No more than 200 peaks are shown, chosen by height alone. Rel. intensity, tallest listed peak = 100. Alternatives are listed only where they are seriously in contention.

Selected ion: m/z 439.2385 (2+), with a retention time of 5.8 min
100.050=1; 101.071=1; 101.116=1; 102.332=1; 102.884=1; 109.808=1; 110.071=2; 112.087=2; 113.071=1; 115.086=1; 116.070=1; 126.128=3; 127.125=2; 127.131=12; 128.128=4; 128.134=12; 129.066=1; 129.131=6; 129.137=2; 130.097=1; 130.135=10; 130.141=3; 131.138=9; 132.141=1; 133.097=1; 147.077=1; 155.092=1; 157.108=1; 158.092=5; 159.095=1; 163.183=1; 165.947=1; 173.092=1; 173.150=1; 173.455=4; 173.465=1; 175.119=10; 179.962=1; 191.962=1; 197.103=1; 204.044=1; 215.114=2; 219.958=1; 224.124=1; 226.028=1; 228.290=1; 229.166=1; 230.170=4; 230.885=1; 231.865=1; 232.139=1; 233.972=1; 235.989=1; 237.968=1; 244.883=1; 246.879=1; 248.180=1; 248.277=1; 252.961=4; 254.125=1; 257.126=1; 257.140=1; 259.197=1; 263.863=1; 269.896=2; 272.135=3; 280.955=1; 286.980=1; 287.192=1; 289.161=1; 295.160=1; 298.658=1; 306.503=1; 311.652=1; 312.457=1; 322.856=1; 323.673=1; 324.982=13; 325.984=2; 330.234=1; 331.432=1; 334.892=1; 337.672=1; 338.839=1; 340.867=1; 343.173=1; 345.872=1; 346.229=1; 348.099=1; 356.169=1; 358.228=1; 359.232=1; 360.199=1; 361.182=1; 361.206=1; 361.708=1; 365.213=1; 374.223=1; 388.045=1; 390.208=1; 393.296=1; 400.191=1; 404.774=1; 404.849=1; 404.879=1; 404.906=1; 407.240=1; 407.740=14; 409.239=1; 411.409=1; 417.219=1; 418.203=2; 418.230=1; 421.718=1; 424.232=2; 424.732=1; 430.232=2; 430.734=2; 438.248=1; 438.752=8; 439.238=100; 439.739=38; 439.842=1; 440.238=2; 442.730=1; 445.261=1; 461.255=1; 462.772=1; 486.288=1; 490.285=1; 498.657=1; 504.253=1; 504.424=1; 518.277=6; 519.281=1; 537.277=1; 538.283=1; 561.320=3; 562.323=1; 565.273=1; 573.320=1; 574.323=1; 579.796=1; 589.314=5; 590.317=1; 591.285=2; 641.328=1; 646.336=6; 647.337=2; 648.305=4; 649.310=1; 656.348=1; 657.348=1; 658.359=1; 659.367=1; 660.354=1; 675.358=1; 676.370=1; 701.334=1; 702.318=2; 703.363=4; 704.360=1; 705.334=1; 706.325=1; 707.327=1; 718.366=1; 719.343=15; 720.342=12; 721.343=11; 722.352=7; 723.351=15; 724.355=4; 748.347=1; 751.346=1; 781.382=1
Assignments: 175.119 (y1 +R), 232.139 (y2 +G), 289.161 (y3 +G), 360.199 (y4 +A), 417.219 (y5 +G), 504.253 (y6 +S), 591.285 (y7 +S), 287.192 (b1 +[TMT6plex]-G), 374.223 (b2 +S), 461.255 (b3 +S), 518.277 (b4 +G), 589.314 (b5 +A), 646.336 (b6 +G), 703.363 (b7 +G), 157.108 (y1-18), 158.092 (y1-17), 215.114 (y2-17), 272.135 (y3-17), 343.173 (y4-17), 400.191 (y5-17), 259.197 (a1), 346.229 (a2), 490.285 (a4), 561.320 (a5), 675.358 (a7), 430.232 (precursor-18^2), 439.238 (precursor^2), 112.087 (immonium R-17), 230.170 (intact tag), 126.128 (reporter), 127.125 (reporter), 127.131 (reporter), 128.128 (reporter), 128.134 (reporter), 129.131 (reporter), 129.137 (reporter), 130.135 (reporter), 130.141 (reporter), 131.138 (reporter), 132.141 (reporter iso1), 159.095 (y1-17 iso1), 430.734 (precursor-18^2 iso1), 439.739 (precursor^2 iso1), 440.238 (precursor^2 iso2), 519.281 (b4 iso1), 562.323 (a5 iso1), 590.317 (b5 iso1), 647.337 (b6 iso1), 704.360 (b7 iso1)
Proposed sequence: [TMT6plex]-GSSGAGGR
Confidence: high, 99%
Other possibilities: none
Precursor error: +0.9 ppm; Matched intensity: 61%; Cleavages seen: 7 of 7; Measured neutral mass: 876.462 Da; Residues whose order the peaks leave open: none

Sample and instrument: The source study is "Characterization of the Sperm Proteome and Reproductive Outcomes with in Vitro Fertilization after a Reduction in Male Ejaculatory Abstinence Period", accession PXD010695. The origin of the sample is Homo sapiens. Conditions of this sample: material: sperm from semen; clinical group: normal. Peptides were produced with trypsin as the protease. Tandem mass spectra were obtained on Orbitrap Fusion by means of HCD fragmentation.